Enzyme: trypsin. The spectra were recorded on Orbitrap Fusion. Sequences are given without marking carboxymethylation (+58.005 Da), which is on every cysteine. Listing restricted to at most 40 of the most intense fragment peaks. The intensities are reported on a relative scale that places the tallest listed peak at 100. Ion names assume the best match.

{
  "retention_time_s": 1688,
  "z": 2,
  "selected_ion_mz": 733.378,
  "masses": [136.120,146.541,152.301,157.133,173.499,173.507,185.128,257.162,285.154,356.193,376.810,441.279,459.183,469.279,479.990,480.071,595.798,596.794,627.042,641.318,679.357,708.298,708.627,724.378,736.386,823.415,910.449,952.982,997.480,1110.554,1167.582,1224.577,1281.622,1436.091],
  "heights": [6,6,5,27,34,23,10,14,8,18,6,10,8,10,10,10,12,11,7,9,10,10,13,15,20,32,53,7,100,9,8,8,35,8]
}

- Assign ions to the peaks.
  * 997.480 = y11
* 910.449 = y10
* 1281.622 = y15
* 823.415 = y9
* 157.133 = a2
* 736.386 = y8
* 356.193 = b5
* 724.378 = parent-18^2+
* 185.128 = b2
* 441.279 = a6
* 469.279 = b6
* 679.357 = y7
* 1110.554 = y12
* 641.318 = y15^2+
* 285.154 = internal IGGG
* 1167.582 = y13

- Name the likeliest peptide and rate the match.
  AIGGGLSSSGGSSSTIK (confidence 99%)

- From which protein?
  Keratin, type II cytoskeletal 5 (A0A480ZZ07), residues 544 to 560 (not unique: other genes encoding it, 16).

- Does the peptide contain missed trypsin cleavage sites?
  It has none.

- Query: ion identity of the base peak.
  m/z 997.480 represents y11, namely the last 11 residues (SSSGGSSSTIK), charge 1+.

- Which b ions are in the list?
  b2, b5 and b6.